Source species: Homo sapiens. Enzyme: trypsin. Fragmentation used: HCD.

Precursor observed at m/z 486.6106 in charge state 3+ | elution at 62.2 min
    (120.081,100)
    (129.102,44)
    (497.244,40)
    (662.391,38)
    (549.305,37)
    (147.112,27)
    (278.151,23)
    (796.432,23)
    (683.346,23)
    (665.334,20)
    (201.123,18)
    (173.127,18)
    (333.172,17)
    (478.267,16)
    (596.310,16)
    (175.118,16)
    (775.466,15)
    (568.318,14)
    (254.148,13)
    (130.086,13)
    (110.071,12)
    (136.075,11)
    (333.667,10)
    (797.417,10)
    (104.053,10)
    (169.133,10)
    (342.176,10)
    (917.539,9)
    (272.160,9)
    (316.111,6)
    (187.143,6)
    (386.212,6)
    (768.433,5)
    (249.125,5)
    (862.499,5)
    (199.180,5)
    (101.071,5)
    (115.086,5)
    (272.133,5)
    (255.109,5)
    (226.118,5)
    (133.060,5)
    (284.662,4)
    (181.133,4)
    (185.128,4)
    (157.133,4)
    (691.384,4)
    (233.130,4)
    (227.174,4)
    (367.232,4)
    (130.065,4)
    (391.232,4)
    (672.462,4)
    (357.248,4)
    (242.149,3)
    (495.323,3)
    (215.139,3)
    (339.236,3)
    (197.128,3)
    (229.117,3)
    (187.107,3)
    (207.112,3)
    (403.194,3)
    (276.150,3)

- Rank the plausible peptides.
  {"N(+0.98)RPQVSLLASIMK": 0.99}

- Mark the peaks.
  y(1) +K 147.112
y(2) +M 278.151
y(3) +I 391.232
y(4) +S 478.267
y(5) +A 549.305
y(6) +L 662.391
y(7) +L 775.466
y(8) +S 862.499
b(2) +N(+0.98)R 272.133
b(4) +PQ 497.244
b(4) 2+ 249.125
b(5) +V 596.310
b(6) +S 683.346
b(6) 2+ 342.176
b(7) +L 796.432
y(1)-H2O 129.102
y(1)-NH3 130.086
b(2)-NH3 255.109
b(6)-H2O 665.334
b(6)-H2O 2+ 333.172
b(6)-NH3 2+ 333.667
a(5) 568.318
a(7) 768.433
internal LA-CO 157.133
internal SL-CO 173.127
internal LA 185.128
internal VS 187.107
internal LL-CO 199.180
internal SL 201.123
internal PQ 226.118
internal LL 227.174
internal LAS-H2O 254.148
internal LAS 272.160
immonium Q 101.071
immonium M 104.053